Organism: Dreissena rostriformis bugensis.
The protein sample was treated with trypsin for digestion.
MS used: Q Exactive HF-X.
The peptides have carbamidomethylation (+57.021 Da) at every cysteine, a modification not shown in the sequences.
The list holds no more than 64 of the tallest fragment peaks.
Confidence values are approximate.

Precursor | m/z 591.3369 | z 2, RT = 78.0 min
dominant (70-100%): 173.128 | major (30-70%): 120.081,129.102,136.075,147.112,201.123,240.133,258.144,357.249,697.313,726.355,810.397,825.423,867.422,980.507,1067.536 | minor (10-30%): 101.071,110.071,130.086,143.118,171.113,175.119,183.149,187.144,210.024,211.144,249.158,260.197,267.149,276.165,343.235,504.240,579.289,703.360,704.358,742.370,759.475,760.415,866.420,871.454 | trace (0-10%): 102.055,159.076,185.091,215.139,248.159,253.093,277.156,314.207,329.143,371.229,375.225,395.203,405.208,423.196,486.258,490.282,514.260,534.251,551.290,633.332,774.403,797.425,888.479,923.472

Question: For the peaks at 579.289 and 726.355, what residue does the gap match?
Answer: Peak-to-peak difference 147.066; matches phenylalanine (F), residue mass 147.068.

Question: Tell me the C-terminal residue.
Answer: Lysine, written K.

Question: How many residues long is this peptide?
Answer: A total of 11 residues.

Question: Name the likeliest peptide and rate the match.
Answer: GLDHGVFVPLK (confidence 99%)

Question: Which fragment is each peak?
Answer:
imm(H): 110.071
imm(F): 120.081
y1-H2O: 129.102
y1-NH3: 130.086
a2: 143.118
y1: 147.112
b2: 171.113
a3: 258.144
y2: 260.197
y3: 357.249
a4: 395.203
b4: 423.196
a6: 551.290
b6: 579.289
b7: 726.355
y7: 759.475
a8: 797.425
b8: 825.423

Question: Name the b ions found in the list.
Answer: b2, b4, b6, b7 and b8.

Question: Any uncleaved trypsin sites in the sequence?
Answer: Zero missed sites.

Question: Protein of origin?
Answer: Extradiol ring-cleavage dioxygenase class III enzyme subunit B domain-containing protein (DPMN_004515, A0A9D4MQG6, Dreissena polymorpha), residues 124 to 134.

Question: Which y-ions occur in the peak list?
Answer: y1, y2, y3 and y7.